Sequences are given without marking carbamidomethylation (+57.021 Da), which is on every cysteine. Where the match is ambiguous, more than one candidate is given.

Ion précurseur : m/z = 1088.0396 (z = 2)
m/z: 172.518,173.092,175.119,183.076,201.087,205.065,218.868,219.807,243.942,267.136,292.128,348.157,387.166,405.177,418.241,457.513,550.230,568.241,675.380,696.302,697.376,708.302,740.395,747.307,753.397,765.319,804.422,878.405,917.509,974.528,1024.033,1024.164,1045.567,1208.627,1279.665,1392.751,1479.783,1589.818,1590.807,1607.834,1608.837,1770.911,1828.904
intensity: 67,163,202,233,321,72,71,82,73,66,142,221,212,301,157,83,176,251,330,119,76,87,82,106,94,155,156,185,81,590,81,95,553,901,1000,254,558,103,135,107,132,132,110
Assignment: (ac)-SAFGYQSLAYAGLETGVKDR (prob. 0.80)
Ion assignments:
173.092 → a2
175.119 → y1
183.076 → b2-H2O
201.087 → b2
292.128 → internal YQ
348.157 → b3
387.166 → b4-H2O
405.177 → b4
418.241 → y3
550.230 → b5-H2O
568.241 → b5
675.380 → y6
696.302 → b6
740.395 → y14²⁺
765.319 → b7-H2O
804.422 → y7
878.405 → b8-H2O
917.509 → y8
974.528 → y9
1045.567 → y10
1208.627 → y11
1279.665 → y12
1392.751 → y13
1479.783 → y14
1589.818 → y15-H2O
1590.807 → y15-NH3
1607.834 → y15
1608.837 → y15 M+1
1770.911 → y16

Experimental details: Derived from Flavobacterium johnsoniae UW101. Digestion: trypsin. MS used: Orbitrap Fusion Lumos.